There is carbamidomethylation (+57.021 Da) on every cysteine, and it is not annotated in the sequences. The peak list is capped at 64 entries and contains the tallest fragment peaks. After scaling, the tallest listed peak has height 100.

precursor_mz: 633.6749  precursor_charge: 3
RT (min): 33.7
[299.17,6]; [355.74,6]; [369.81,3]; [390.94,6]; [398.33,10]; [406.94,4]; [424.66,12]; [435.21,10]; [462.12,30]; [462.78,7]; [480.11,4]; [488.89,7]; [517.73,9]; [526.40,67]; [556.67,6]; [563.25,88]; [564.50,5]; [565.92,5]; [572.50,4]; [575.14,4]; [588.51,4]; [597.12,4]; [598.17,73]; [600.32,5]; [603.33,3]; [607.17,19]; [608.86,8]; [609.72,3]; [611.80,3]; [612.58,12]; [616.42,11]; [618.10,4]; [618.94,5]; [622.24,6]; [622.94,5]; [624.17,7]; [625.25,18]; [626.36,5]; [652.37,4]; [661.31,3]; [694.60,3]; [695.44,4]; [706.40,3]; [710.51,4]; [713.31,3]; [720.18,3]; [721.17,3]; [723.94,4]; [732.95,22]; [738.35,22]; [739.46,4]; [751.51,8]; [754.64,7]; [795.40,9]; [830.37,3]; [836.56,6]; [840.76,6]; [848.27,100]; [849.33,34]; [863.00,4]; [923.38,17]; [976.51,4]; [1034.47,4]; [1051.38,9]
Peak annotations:
b(7)^2: 398.33
y(8)^2: 424.66
y(3): 435.21
b(8)^2: 462.12
b(9)-NH3^2 or b(9)-H2O^2: 517.73
b(9)^2: 526.40
b(11)^2: 603.33
b(5)-H2O: 607.17
b(5): 625.25
b(5) isotope: 626.36
y(13)^2: 706.40
b(14)^2: 732.95
b(6): 738.35
b(6) isotope: 739.46
b(7): 795.40
y(8)-H2O: 830.37
y(15)^2: 836.56
y(8): 848.27
y(8) isotope: 849.33
b(16)^2: 863.00
b(8): 923.38
y(9): 976.51
b(9): 1051.38
Suggested sequence: ARYPHLGQKPGGSDFLR
How sure: 0.99
Mods: none
Intensity explained: 54%
Species: Homo sapiens

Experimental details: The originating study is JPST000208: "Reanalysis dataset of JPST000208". Taxon: Homo sapiens. Digestion: trypsin. What were the spectra measured on? LTQ Orbitrap Velos. Expect fragment mass errors of up to 0.5 m/z.